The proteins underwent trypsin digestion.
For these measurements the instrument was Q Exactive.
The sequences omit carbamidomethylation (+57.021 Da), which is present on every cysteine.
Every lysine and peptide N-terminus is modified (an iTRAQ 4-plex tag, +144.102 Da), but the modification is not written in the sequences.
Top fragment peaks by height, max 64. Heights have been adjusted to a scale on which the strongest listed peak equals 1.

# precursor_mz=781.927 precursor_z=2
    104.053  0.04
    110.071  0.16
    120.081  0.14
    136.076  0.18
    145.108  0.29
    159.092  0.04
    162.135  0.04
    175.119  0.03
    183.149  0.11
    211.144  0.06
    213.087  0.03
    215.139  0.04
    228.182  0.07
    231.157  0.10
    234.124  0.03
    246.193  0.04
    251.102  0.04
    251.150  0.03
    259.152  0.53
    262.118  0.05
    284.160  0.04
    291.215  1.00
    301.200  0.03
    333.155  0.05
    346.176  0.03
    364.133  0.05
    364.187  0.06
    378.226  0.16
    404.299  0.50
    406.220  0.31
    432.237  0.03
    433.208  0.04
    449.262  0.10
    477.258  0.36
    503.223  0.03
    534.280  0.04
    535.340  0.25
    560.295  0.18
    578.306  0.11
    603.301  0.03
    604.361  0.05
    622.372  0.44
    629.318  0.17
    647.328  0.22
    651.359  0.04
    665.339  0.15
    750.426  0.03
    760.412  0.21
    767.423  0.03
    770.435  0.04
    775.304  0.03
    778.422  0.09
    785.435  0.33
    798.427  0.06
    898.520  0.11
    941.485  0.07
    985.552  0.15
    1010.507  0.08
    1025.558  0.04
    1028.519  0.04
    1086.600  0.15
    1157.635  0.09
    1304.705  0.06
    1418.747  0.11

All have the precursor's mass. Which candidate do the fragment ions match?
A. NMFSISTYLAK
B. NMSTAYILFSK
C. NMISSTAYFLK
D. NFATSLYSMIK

D, sequence NFATSLYSMIK. b and y ions with a match: 3 for A, 3 for B, 4 for C and 18 for D.

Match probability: 99%
Identified fragments: imm M (104.053), imm F (120.081), imm Y (136.076), tag ion (145.108), a1 (231.157), int(YS) (251.102), b1 (259.152), y1 (291.215), int(SLY-H2O) (346.176), int(SLY) (364.187), a2 (378.226), y2 (404.299), b2 (406.220), a3 (449.262), b3 (477.258), y3 (535.340), b4-H2O (560.295), b4 (578.306), y4-H2O (604.361), y4 (622.372), b5-H2O (647.328), b5 (665.339), a6 (750.426), b6-H2O (760.412), y5-H2O (767.423), b6 (778.422), y5 (785.435), y6 (898.520), b7 (941.485), y7 (985.552), b8-H2O (1010.507), b8 (1028.519), y8 (1086.600), y9 (1157.635), y10 (1304.705)